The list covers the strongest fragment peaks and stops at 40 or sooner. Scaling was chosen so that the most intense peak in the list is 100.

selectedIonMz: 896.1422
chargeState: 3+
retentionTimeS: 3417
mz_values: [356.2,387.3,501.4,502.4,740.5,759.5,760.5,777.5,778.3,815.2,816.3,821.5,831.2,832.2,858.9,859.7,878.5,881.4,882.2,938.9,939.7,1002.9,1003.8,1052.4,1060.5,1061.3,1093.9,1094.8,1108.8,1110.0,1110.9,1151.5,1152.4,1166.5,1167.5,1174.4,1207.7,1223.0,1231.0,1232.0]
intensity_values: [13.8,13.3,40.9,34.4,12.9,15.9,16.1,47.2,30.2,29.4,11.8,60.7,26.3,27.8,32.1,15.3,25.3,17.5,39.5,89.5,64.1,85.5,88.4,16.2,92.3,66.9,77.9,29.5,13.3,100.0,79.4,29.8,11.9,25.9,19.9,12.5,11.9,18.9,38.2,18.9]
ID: ILEIVDKNTPMLEAFREADNVLR
Estimated confidence: 99%
Modified residues: none; Mass error: -4.2 ppm; Explained intensity: 41%; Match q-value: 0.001; Protein: Cell division protein FtsZ (ftsZ, P17865); Protein's organism: Bacillus subtilis; Measured neutral mass: 2685.405 Da; Order not fixed by the main ion series: P10-D19, V21-R23
Annotation: 356.2 is b3; 387.3 is y3; 501.4 is y4; 831.2 is y14++; 881.4 is y15++; 938.9 is y16++; 1002.9 is y17++; 1060.5 is y18++; 1093.9 is b19++; 1110.0 is y19++; 1166.5 is y20++; 1231.0 is y21++

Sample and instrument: The sample analysed here came from Bacillus subtilis subsp. subtilis str. 168. Conditions of this sample: strain: 168 trp+; material: cells (intracellular proteins); extract: Arg-C digest; method: LTQ Orbitrap Elite, CID. Dissociation method: CID. Fragment tolerance: 0.5 m/z.